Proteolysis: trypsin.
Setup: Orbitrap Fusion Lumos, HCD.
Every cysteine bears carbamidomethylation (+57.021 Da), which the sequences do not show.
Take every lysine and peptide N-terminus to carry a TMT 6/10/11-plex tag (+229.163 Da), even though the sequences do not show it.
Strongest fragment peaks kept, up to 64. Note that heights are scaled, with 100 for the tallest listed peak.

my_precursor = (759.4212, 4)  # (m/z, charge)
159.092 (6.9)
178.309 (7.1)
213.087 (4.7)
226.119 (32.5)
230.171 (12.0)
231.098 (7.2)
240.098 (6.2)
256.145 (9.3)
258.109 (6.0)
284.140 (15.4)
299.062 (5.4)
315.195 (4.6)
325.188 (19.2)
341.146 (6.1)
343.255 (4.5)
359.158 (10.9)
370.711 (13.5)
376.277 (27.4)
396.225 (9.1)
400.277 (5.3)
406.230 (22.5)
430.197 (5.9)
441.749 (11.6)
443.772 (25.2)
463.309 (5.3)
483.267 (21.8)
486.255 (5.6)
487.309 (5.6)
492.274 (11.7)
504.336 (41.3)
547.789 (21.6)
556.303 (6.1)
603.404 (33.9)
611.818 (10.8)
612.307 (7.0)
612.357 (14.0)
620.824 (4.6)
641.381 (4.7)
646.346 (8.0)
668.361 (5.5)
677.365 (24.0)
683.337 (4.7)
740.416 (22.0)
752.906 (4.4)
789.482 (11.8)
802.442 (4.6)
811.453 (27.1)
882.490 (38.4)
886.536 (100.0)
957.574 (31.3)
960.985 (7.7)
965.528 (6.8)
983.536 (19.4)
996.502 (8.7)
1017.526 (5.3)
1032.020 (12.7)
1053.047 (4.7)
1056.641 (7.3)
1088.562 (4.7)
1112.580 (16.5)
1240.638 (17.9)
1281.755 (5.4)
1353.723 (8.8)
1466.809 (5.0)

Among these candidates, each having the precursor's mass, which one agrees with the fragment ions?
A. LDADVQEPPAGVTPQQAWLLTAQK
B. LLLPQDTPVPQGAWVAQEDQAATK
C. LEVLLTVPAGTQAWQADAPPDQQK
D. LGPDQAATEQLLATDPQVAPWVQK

LGPDQAATEQLLATDPQVAPWVQK, candidate D.

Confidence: 99%
Assigned peaks: 159.09 -> imm. W, 213.09 -> int PD, 226.12 -> int PQ, 230.17 -> intact tag, 231.10 -> int TE, 240.10 -> int EQ-18, 256.15 -> int PW-28, 258.11 -> int EQ, 284.14 -> int PW, 325.19 -> int PQV, 341.15 -> int PDQ, 343.26 -> b1, 359.16 -> int TEQ, 376.28 -> y1, 396.23 -> int PQVA, 400.28 -> b2, 430.20 -> int ATEQ, 443.77 -> y5^2, 487.31 -> y2-17, 504.34 -> y2, 603.40 -> y3, 612.36 -> b4, 641.38 -> y9^2, 740.42 -> b5, 789.48 -> y4, 811.45 -> b6, 882.49 -> b7, 886.54 -> y5, 957.57 -> y6, 965.53 -> b8-18, 983.54 -> b8, 1056.64 -> y7, 1112.58 -> b9, 1240.64 -> b10, 1281.76 -> y9, 1353.72 -> b11, 1466.81 -> b12